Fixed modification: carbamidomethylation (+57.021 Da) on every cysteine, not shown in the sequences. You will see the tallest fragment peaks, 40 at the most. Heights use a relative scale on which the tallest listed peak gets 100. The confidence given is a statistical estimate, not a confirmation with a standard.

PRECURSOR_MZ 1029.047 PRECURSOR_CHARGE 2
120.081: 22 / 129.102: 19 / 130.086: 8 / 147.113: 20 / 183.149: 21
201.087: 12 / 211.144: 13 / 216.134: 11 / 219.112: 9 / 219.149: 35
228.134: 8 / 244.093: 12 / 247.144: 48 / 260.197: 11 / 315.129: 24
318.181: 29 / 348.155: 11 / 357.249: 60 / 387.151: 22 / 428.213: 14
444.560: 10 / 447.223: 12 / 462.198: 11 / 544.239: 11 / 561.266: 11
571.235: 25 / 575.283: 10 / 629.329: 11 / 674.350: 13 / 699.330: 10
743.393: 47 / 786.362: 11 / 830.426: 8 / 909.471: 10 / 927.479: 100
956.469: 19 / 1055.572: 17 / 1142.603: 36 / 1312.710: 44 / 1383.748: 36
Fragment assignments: 927.48 -> y9, 357.25 -> y3, 247.14 -> b2, 743.39 -> y7, 1312.71 -> y13, 1383.75 -> y14, 1142.60 -> y11, 219.15 -> a2, 318.18 -> b3, 571.24 -> PSPSSD internal, 315.13 -> AEN internal, 387.15 -> PSSD internal, 120.08 -> imm F, 183.15 -> PI-CO internal, 147.11 -> y1, 129.10 -> y1-H2O, 1055.57 -> y10, 428.21 -> AENL internal, 211.14 -> PI internal, 674.35 -> b6, 447.22 -> b4, 244.09 -> EN internal, 201.09 -> AE internal, 216.13 -> SK internal, 348.16 -> FAE internal, 544.24 -> b5-NH3, 561.27 -> b5, 260.20 -> y2, 462.20 -> FAEN internal, 909.47 -> y9-H2O, 219.11 -> FA internal, 228.13 -> NL internal, 830.43 -> y8, 130.09 -> y1-NH3
Sequences that fit:
1) VFAENLAGLSKPSPSSDPIK 0.99
Chemical formula: C92H149N23O30 | Calculated mass: 2056.0841 Da | Intensity explained: 92% | Bonds covered: 14 of 19 | Protein: Titin (TTN, Q8WZ42) | Residues: 18704-18723 | Species: Homo sapiens

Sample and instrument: Biological source: Homo sapiens. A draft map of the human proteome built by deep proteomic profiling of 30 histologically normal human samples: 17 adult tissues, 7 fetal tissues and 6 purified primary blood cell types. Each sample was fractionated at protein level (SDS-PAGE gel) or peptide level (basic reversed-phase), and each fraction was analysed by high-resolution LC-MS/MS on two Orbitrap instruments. Conditions of this sample: clinical group: histologically normal; time: fetal; material: heart; extract: SDS-PAGE gel protein fractionation; method: gel fractionation, LTQ Orbitrap Velos; fraction: 02. Proteins were digested with trypsin. The method of fragmentation was HCD.